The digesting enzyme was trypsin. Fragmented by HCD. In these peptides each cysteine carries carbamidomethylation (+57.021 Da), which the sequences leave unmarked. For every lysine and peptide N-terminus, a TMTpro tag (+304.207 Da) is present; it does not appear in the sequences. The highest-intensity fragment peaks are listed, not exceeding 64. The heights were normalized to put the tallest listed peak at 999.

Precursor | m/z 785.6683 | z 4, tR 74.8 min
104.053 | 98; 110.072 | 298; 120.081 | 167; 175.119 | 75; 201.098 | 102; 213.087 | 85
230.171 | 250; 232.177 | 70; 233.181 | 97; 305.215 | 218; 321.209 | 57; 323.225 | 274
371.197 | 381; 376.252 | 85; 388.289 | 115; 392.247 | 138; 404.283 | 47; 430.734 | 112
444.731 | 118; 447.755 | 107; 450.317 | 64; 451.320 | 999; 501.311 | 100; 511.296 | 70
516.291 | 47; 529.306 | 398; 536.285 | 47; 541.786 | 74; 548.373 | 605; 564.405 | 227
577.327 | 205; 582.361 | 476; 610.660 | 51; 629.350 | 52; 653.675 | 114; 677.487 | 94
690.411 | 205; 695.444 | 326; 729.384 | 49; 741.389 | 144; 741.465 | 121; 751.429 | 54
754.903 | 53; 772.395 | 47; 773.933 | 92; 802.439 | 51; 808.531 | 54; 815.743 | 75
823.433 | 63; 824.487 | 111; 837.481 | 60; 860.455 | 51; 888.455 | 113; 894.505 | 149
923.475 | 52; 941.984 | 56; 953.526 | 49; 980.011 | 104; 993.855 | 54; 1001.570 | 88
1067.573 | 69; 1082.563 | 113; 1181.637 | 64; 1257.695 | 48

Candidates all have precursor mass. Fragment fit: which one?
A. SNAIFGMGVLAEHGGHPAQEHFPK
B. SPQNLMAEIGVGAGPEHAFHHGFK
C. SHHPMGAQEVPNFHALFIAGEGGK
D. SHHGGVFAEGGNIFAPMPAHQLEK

Result: A, SNAIFGMGVLAEHGGHPAQEHFPK. How many b and y ions match? 19 for A, 2 for B, 4 for C and 6 for D.

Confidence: 0.99
Interpreted peaks: {"104.053": "immonium M", "110.072": "immonium H", "120.081": "immonium F", "305.215": "whole tag", "392.247": "b1", "451.320": "y1", "548.373": "y2", "577.327": "b3", "629.350": "y8²⁺", "653.675": "y15³⁺", "690.411": "b4", "695.444": "y3", "754.903": "y11²⁺", "815.743": "b21³⁺", "823.433": "y12²⁺", "837.481": "b5", "894.505": "b6", "923.475": "y14²⁺", "941.984": "b16²⁺", "980.011": "y15²⁺", "1082.563": "b8", "1181.637": "b9", "1257.695": "y8"}